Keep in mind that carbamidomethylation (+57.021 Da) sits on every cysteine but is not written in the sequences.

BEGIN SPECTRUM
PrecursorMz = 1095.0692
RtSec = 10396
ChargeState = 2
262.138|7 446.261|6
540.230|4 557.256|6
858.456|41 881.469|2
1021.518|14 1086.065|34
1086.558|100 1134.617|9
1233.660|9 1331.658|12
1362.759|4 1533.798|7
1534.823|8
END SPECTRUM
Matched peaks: y2 +DK 262.14, y4 +AI 446.26, y8 858.46, y9 +Y 1021.52, y10 +L 1134.62, y11 +V 1233.66, y14 +GDK 1533.80, y16^2 +EV 881.47, b5 557.26, b12 1331.66, b5-17 540.23, parent-18^2 1086.07, parent-17^2 1086.56
Suggested sequence: QLADEVGDKVLYPVSEAIDK
Conf.: 90%
Modified residues: none | Monoisotopic mass: 2188.1263 Da | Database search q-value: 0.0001 | Species: Pseudomonas putida | Residues whose order the peaks leave open: Q1-D4, G7-K9, P13-E16, A17-I18, D19-K20

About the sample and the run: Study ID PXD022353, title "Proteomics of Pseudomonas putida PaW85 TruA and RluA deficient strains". Sample origin: Pseudomonas putida KT2440. The sample: strain: PaW85 (KT2440 isogenic); material: whole cells; genotype: truA deletion; medium: M9 glucose + casamino acids; time: mid-log phase. Enzymatic digestion was performed using trypsin. The experiment used LTQ Orbitrap XL as its mass spectrometer.